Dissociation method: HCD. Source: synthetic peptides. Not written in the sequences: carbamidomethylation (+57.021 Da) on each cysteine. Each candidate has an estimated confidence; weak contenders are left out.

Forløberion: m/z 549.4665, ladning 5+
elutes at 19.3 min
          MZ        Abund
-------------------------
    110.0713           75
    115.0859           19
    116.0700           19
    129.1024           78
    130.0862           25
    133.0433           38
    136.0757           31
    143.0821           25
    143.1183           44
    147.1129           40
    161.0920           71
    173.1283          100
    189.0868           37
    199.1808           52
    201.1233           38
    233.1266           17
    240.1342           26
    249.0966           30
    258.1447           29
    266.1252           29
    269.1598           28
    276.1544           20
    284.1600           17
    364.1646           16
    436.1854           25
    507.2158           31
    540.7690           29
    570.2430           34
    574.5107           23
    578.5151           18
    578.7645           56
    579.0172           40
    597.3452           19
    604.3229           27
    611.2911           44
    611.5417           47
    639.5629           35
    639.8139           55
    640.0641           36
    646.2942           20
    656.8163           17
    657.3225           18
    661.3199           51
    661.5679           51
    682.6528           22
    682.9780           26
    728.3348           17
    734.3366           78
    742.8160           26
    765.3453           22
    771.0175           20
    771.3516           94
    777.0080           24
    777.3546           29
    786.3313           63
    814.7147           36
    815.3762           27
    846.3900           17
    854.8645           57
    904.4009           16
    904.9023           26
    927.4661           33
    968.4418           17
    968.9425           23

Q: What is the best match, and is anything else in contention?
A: TSLIQHQKVHSGERPYNCTACEK
How sure: firm, 99%
Could also be: none in contention

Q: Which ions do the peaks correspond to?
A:
147.1129  y1
276.1544  y2
436.1854  y3
742.8160  y12²⁺
786.3313  y13²⁺
854.8645  y14²⁺
570.2430  y14³⁺
904.4009  y15²⁺
968.4418  y16²⁺
734.3366  y18³⁺
814.7147  y20³⁺
189.0868  b2
129.1024  y1-H2O
130.0862  y1-NH3
258.1447  y2-H2O
284.1600  b3-H2O
161.0920  a2
110.0713  immonium H
133.0433  immonium C(cam)
136.0757  immonium Y
904.9023  y15²⁺ M+1
968.9425  y16²⁺ M+1

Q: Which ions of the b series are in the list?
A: b2.

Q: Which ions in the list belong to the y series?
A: y1, y2, y3, y12, y13, y14, y15, y16, y18 and y20.

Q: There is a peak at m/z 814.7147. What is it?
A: At m/z 814.7147: y20³⁺, corresponding to the last 20 residues (IQHQKVHSGERPYNCTACEK), charge 3+.